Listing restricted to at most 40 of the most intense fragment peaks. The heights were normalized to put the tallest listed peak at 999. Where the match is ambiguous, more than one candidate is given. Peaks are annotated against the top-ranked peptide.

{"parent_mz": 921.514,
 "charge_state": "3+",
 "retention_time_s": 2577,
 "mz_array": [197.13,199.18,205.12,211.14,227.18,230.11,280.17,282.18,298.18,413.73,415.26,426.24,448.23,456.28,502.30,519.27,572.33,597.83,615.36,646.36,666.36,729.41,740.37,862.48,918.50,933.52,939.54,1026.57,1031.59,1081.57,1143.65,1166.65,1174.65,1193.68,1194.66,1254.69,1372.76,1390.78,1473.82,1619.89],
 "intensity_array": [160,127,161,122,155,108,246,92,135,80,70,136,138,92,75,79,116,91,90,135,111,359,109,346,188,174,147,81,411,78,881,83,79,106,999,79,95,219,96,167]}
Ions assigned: 205.12 (y2); 415.26 (y4); 666.36 (y6); 862.48 (y8); 933.52 (y9); 1143.65 (y11); 572.33 (y11(2+)); 1372.76 (y13); 227.18 (b2); 918.50 (b8); 1031.59 (b9); 1194.66 (b10); 597.83 (b10(2+)); 646.36 (b11(2+)); 1390.78 (b12); 1619.89 (b14); 1174.65 (b21(2+)); 1254.69 (y12-17); 1473.82 (b13-18); 199.18 (a2); 1166.65 (a10); 197.13 (internal PV); 211.14 (internal PL); 230.11 (internal TQ); 280.17 (internal PVT-18); 282.18 (internal PLA); 298.18 (internal PVT); 426.24 (internal PVTQ); 448.23 (internal PVHN); 615.36 (internal PLAPVH); 740.37 (internal PTHQIY)
Leading candidate: LLLN(+0.98)PTHQIYPVTQPLAPVHNPISV
Reliability: low
Lower-ranked matches: LLLNPTHQ(+0.98)IYPVTQPLAPVHNPISV [very low]
Same sequence; the site is what is uncertain.
Protein: Beta-casein (CSN2, P05814)
Measured neutral mass: 2761.520 Da

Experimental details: The sample originates from Homo sapiens. Fragmentation | HCD.